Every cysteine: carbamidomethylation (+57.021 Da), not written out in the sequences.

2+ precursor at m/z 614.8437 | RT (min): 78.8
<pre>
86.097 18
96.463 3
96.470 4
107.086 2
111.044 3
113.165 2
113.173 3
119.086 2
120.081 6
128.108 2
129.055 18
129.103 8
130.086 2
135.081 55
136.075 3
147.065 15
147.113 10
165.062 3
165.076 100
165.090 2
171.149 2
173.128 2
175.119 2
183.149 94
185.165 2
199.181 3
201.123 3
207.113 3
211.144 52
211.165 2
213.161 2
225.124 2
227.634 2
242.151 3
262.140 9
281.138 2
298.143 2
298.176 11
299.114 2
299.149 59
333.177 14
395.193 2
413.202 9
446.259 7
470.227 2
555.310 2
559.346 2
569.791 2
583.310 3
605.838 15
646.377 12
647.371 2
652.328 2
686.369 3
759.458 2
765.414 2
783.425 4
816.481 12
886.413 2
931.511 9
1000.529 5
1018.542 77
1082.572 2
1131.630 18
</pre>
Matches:
#1 PLSDGISLIADK: 99%
Modifications: none | Formula: C54H93N13O19 | Share of listed intensity explained: 56% | Backbone bonds with an ion: 11 of 11 | Protein match: sphinganine-1-phosphate aldolase (WBGene00090305, A0A2A6BR12) | Residues: 503-514 | Taxon: Pristionchus pacificus | Neutral mass: 1227.673 Da | Specificity: one end was not made by the enzyme | Stretches of unproven order: none
Ion assignments: 86.097 imm(L/I) | 129.103 y1-H2O+ | 130.086 y1-NH3+ | 147.113 y1+ | 173.128 LS-CO internal | 183.149 a2+ | 201.123 LS internal | 211.144 b2+ | 262.140 y2+ | 298.176 b3+ | 333.177 y3+ | 395.193 b4-H2O+ | 413.202 b4+ | 446.259 y4+ | 470.227 b5+ | 555.310 a6+ | 559.346 y5+ | 583.310 b6+ | 605.838 parent-H2O++ | 646.377 y6+ | 652.328 b7-H2O+ | 759.458 y7+ | 765.414 b8-H2O+ | 783.425 b8+ | 816.481 y8+ | 931.511 y9+ | 1000.529 y10-H2O+ | 1018.542 y10+ | 1082.572 b11+ | 1131.630 y11+

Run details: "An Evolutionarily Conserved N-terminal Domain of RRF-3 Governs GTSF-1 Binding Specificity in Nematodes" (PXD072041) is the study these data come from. Organisms in this study: Caenorhabditis briggsae and Pristionchus pacificus. The sample: material: whole animals (gravid adults); genotype: wild type; treatment: IgG control (rabbit IgG); time: adult; extract: immunoprecipitation. Digestion was done with trypsin. Instrument used: Q Exactive Plus. Fragmentation used: HCD.